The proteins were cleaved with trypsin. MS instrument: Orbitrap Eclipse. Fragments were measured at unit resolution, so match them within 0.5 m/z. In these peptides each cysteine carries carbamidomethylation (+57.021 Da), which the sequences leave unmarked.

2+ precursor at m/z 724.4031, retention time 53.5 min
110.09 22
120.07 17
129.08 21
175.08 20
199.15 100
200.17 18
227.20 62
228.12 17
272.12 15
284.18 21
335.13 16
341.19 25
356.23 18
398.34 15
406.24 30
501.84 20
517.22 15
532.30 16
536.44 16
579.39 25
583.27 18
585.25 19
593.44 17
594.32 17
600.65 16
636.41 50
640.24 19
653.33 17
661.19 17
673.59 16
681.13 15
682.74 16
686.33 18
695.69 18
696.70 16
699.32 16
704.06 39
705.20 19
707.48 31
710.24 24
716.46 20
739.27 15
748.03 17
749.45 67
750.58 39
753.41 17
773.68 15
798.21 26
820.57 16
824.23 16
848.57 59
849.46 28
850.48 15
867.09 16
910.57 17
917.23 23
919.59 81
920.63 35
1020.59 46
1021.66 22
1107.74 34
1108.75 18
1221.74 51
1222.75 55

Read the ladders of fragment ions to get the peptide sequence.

The precursor appears at m/z 724.4031 with charge 2+; its neutral mass is 1446.792 Da.

y ions read from the C-terminal end; the starting point is water plus a proton (19.018):
y ion 335.13: +316.11 = a gap consistent with C(+57.02) + R
y ion 406.24: +71.11 = A
y ion 636.41: +230.17 = a gap consistent with D + D, or E + T, or M + V
y ion 749.45: +113.04 = L/I
y ion 848.57: +99.12 = V
y ion 919.59: +71.02 = A
y ion 1020.59: +101.00 = T
y ion 1107.74: +87.15 = S
y ion 1221.74: +114.00 = N
Between the last y ion and the whole peptide (MH+): 226.06 = a gap consistent with E + P, or L/I + L/I

Starting from a proton (1.007), the b series reads from the N-terminus:
b2 227.20: +226.19 = a gap consistent with E + P, or L/I + L/I
b3 341.19: +113.99 = N
b ion 699.32: +358.13 = an open gap

Putting the steps together: [226.19]NSTAVL[230.17]A[316.11]. This is not a full sequence. Any L could be I.

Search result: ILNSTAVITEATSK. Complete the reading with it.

226.19 = IL (calculated 226.168)
230.17 = TE (calculated 230.090)
316.11 = TSK (calculated 316.175)
Whole peptide: calculated 1446.793 Da, measured 1446.792.

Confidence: 99%
Peak identities: 335.13: y3, 406.24: y4, 636.41: y6, 749.45: y7, 848.57: y8, 919.59: y9, 1020.59: y10, 1107.74: y11, 1221.74: y12, 227.20: b2, 341.19: b3, 699.32: b7, 129.08: y1-H2O, 583.27: b6-NH3, 199.15: a2, 750.58: y7 isotope, 849.46: y8 isotope, 920.63: y9 isotope, 1021.66: y10 isotope, 1108.75: y11 isotope